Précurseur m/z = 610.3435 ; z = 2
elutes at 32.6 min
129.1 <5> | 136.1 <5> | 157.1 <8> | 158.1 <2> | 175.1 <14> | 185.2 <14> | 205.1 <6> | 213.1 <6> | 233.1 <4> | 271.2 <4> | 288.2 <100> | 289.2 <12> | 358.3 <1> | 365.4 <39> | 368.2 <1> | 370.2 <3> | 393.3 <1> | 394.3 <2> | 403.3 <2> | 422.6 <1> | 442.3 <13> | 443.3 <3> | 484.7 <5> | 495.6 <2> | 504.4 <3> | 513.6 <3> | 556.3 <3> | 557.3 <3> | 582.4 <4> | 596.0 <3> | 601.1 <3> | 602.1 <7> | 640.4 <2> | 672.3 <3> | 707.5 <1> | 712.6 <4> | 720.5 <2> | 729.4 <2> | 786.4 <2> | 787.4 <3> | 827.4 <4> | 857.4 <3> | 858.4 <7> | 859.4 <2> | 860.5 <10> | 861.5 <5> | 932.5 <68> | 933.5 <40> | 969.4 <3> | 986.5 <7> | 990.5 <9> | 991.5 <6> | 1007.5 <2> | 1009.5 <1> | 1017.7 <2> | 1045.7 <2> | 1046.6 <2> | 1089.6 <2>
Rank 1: LVYDGIRDIR, probability 0.99
Modifications: none | Calculated monoisotopic mass: 1218.6721 Da | Mass error: +0.3 ppm | Explained intensity: 69% | From protein: Catenin alpha-1 (Ctnna1, P26231) | Location: 617-626 | Residues whose order the peaks leave open: L1-V2, Y3-D4, I6-R7
Identified fragments:
  175.1 y1 +R
  288.2 y2 +I
  403.3 y3 +D
  672.3 y5 +IR
  365.4 y6^2+ +G
  504.4 y8^2+ +YD
  213.1 b2 +LV
  932.5 b8
  157.1 y1-H2O
  271.2 y2-NH3
  712.6 y6-NH3
  827.4 y7-NH3
  990.5 y8-NH3
  185.2 a2
  136.1 Imm-Y
  933.5 b8 isotope
  991.5 y8-NH3 isotope

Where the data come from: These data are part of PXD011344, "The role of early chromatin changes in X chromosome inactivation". Sample organism: Mus musculus. Experimental condition: strain: TX1072 female embryonic stem cell line or derived clone; material: embryonic stem cell nuclear extract; extract: anti-FLAG immunoprecipitation, on-bead digest. The digest was prepared with trypsin. Fragmentation by HCD; spectra measured on Orbitrap Fusion. Fragment m/z values are accurate only to about 0.5.